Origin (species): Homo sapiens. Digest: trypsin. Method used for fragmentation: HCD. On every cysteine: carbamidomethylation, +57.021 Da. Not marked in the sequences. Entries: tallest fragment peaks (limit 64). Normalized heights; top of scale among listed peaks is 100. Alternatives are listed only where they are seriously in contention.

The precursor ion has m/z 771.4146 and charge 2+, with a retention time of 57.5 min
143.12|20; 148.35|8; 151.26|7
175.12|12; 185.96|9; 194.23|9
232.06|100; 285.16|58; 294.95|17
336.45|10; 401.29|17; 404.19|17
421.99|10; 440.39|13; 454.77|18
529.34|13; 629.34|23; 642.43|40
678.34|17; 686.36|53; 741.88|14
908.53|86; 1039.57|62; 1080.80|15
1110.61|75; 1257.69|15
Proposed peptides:
* AVNFAMHELQLIR | firm
PTMs: none | Molecular formula: C69H112N20O18S | Protein: Protein APCDD1 (APCDD1, Q8J025) | Location: 201-213 | Protein's organism: Homo sapiens | Observed mass: 1540.815 Da
Assigned peaks:
143.12 a2+
175.12 y1+
285.16 b3+
401.29 y3+
454.77 y7++
529.34 y4+
629.34 y10++
642.43 y5+
686.36 y11++
908.53 y7+
1039.57 y8+
1110.61 y9+
1257.69 y10+